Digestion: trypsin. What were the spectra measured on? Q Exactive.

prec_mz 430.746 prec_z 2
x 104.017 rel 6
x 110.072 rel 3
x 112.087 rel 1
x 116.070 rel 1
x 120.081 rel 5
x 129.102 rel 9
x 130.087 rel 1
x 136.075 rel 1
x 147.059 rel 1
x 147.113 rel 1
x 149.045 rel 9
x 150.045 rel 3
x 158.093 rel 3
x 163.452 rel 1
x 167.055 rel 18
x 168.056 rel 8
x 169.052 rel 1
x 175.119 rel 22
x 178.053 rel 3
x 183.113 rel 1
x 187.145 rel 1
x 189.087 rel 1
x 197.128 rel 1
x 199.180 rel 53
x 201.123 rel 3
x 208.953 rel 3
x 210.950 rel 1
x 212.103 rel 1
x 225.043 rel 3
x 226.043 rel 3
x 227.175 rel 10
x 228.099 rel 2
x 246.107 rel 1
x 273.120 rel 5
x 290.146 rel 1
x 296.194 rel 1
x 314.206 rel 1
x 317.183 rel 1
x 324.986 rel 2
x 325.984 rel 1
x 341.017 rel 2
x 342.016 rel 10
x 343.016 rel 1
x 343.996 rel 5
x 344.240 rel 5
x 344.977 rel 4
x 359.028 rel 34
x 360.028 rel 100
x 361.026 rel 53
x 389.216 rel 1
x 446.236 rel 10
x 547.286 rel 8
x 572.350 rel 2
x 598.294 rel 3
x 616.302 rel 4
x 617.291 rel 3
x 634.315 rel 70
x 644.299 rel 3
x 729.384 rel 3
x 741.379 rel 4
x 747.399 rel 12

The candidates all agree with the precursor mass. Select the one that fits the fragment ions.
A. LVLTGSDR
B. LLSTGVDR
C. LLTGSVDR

Choice B, LLSTGVDR. Match counts for b and y ions: 3 for A, 9 for B and 6 for C.

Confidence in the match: confident
Matched peaks: {"immonium R-17": 112.087, "y1-17": 158.093, "y1": 175.119, "a2": 199.180, "b2": 227.175, "int. STG-18": 228.099, "int. STG": 246.107, "y2-17": 273.120, "y2": 290.146, "b3-18": 296.194, "b3": 314.206, "y3": 389.216, "y4": 446.236, "y5": 547.286, "y6-18": 616.302, "y6-17": 617.291, "y6": 634.315, "y7-18": 729.384, "y7": 747.399}